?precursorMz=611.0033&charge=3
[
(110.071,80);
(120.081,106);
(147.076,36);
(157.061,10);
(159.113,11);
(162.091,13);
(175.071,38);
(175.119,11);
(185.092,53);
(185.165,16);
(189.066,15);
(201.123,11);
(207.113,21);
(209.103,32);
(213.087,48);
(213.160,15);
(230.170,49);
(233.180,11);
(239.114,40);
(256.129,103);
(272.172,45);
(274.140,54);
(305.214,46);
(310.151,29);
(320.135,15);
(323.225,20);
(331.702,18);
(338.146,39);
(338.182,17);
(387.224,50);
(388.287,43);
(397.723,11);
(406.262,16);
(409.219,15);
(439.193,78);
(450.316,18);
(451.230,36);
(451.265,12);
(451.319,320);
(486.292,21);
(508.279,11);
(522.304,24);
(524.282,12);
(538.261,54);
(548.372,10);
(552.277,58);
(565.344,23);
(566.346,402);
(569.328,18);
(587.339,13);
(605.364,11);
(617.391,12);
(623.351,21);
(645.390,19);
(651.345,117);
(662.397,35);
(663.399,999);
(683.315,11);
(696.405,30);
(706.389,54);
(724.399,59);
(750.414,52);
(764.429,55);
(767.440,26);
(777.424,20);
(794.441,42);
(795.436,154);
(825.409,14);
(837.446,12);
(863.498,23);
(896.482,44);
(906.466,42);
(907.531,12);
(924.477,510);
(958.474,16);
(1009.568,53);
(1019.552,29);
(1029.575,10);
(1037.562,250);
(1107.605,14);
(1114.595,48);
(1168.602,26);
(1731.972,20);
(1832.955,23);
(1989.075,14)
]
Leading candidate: SSVLVTHAELMPDK(+304.21) 99%
Formula: C74[13C]7H136N18[15N]2O25S | Calculated monoisotopic mass: 1829.9882 Da | Bonds covered: 12 of 13 | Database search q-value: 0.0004
Assignments:
663.399  y3
924.477  b9
566.346  y2
451.319  y1
1037.562  b10
795.436  b8
256.129  b3-18
110.071  imm(H)
439.193  int(THAE)
724.399  b7
706.389  b7-18
274.140  b3
185.092  int(PD-28)
1009.568  a10
387.224  b4
213.087  int(PD)
305.214  whole tag
896.482  a9
906.466  b9-18
794.441  y4
239.114  int(TH)
338.146  int(HAE)
175.071  b2
147.076  a2
451.230  int(HAEL)
209.103  int(HA)
696.405  a7
1019.552  b10-18
310.151  int(THA)
1168.602  b11
767.440  a8
486.292  b5
777.424  b8-18
645.390  y3-18
569.328  b6-18
338.182  int(VTH)
185.165  int(VL-28)
320.135  int(HAE-18)
213.160  int(VL)
409.219  int(VTHA)
1107.605  y7
587.339  b6
451.265  int(LVTH)
907.531  y5
397.723  y4(2+)
201.123  int(VT)
157.061  b2-18

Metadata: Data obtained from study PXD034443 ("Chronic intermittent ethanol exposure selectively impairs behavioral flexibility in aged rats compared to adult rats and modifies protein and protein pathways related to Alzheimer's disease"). Organism: Rattus norvegicus. Proteolytic enzyme: trypsin. The spectra were recorded on Q Exactive HF.